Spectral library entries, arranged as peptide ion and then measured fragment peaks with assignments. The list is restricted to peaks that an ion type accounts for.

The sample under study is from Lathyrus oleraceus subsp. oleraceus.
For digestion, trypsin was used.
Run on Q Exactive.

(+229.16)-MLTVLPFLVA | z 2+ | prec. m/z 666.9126
<peaks>
1031.616,0.083 <b7>
1003.621,0.032 <a7>
884.549,0.035 <b6>
787.495,1.000 <b5>
769.483,0.014 <b5-H2O>
759.500,0.059 <a5>
674.411,0.939 <b4>
656.400,0.229 <b4-H2O>
646.416,0.101 <a4>
575.342,0.563 <b3>
557.332,0.157 <b3-H2O>
547.347,0.035 <a3>
474.295,0.177 <b2>
446.300,0.031 <a2>
361.210,0.156 <b1>
358.212,0.082 <internal LPF>
333.216,0.054 <a1>
245.128,0.226 <internal PF>
230.170,0.109 <intact tag>
217.134,0.245 <internal PF-CO>
213.160,0.028 <internal VL>
189.123,0.061 <y2>
185.165,0.062 <internal VL-CO>
120.081,0.031 <imm. F>
</peaks>
Confidence in the match: 0.99

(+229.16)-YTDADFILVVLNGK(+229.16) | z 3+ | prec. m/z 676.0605
<peaks>
1168.611,0.100 <b8>
1055.525,0.380 <b7>
1027.530,0.047 <a7>
971.646,0.014 <y7>
942.440,0.998 <b6>
914.446,0.107 <a6>
858.564,0.048 <y6>
795.372,1.000 <b5>
759.492,0.115 <y5>
742.465,0.018 <y5-NH3>
680.345,0.074 <b4>
660.424,0.210 <y4>
643.398,0.056 <y4-NH3>
609.308,0.167 <b3>
547.340,0.340 <y3>
530.313,0.063 <y3-NH3>
494.280,0.027 <b2>
433.297,0.245 <y2>
393.234,0.053 <b1>
376.275,0.087 <y1>
365.239,0.014 <a1>
230.170,0.202 <intact tag>
213.160,0.043 <internal LV>
199.144,0.017 <internal VV>
185.165,0.055 <internal LV-CO>
171.149,0.025 <internal VV-CO>
120.081,0.324 <imm. F>
</peaks>
Confidence in the match: 0.99

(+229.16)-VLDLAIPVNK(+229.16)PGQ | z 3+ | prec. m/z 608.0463
<peaks>
968.573,0.165 <y7>
871.521,0.035 <y6>
854.555,0.102 <b6>
826.558,0.025 <a6>
772.451,0.146 <y5>
755.424,0.023 <y5-NH3>
741.470,0.743 <b5>
713.476,0.105 <a5>
670.433,0.649 <b4>
668.431,0.184 <internal PVNK(+229.16)>
658.408,0.074 <y4>
642.438,0.069 <a4>
571.376,0.046 <internal VNK(+229.16)>
557.349,1.000 <b3>
472.308,0.183 <internal NK(+229.16)>
444.313,0.041 <internal NK(+229.16)-CO>
442.322,0.094 <b2>
329.238,0.180 <b1>
311.171,0.045 <internal PVN>
301.243,0.088 <a1>
301.150,0.208 <y3>
230.170,0.761 <intact tag>
204.098,0.114 <y2>
197.128,0.075 <internal PV>
187.071,0.033 <y2-NH3>
169.133,0.194 <internal PV-CO>
155.082,0.036 <internal PG>
147.076,0.104 <y1>
</peaks>
Confidence in the match: 0.99

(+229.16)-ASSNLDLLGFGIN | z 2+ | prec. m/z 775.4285
<peaks>
1100.617,0.080 <b9>
1043.591,0.052 <b8>
930.509,0.305 <b7>
902.511,0.028 <a7>
817.425,1.000 <b6>
800.400,0.025 <b6-NH3>
799.416,0.018 <b6-H2O>
702.398,0.101 <b5>
674.404,0.042 <a5>
589.314,0.270 <b4>
561.318,0.028 <a4>
475.272,0.055 <b3>
388.239,0.044 <b2>
301.207,0.059 <b1>
273.212,0.020 <a1>
262.119,0.068 <internal GFG>
230.170,0.137 <intact tag>
229.118,0.037 <y2-NH3>
205.097,0.058 <internal GF>
177.102,0.047 <internal GF-CO>
171.113,0.027 <internal LG>
143.118,0.070 <internal LG-CO>
133.061,0.120 <y1>
120.081,0.213 <imm. F>
</peaks>
Confidence in the match: 0.99